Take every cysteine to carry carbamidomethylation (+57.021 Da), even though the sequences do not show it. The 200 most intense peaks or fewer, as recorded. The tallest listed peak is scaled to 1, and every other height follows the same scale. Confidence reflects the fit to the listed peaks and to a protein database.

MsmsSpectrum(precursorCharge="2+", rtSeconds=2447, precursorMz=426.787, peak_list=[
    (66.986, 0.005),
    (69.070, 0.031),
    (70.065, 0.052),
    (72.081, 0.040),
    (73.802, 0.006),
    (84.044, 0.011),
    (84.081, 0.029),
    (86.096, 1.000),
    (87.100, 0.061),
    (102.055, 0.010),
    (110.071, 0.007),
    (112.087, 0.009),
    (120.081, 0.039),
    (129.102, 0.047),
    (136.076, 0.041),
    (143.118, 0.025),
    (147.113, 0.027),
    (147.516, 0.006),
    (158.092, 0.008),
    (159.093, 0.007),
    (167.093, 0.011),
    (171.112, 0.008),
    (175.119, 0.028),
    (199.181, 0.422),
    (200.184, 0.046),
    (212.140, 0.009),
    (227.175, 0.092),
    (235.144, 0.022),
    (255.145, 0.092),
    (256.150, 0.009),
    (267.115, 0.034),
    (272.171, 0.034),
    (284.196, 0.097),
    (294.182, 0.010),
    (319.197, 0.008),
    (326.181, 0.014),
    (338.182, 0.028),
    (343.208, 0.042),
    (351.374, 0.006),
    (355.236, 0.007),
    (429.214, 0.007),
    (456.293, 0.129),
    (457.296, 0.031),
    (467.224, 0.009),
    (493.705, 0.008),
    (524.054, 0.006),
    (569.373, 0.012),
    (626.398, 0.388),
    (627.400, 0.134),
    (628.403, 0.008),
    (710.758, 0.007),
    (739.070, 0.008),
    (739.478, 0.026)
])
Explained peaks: 175.119 y(1) +R, 272.171 y(2) +P, 343.208 y(3) +A, 456.293 y(4) +L, 569.373 y(5) +I, 626.398 y(6) +G, 739.478 y(7) +I, 227.175 b(2) +LI, 284.196 b(3) +G, 158.092 y(1)-NH3, 255.145 y(2)-NH3, 326.181 y(3)-NH3, 199.181 a(2), 143.118 int. IG-CO, 171.112 int. IG, 355.236 int. GILA, 70.065 imm. P, 86.096 imm. L/I, 112.087 imm. R-NH3, 87.100 imm. L/I M+1, 200.184 a(2) M+1, 256.150 y(2)-NH3 M+1, 457.296 y(4) M+1, 627.400 y(6) M+1, 628.403 y(6) M+2
Top hit: LIGILAPR, high
Molecular formula: C40H73N11O9
Calculated mass: 851.5593 Da
Matched intensity: 85%
Backbone bonds with an ion: 7 of 7
Neutral mass: 851.559 Da

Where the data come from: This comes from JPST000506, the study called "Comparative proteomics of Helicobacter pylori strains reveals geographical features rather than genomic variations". Sample details: organism: Helicobacter pylori. Digestion: trypsin.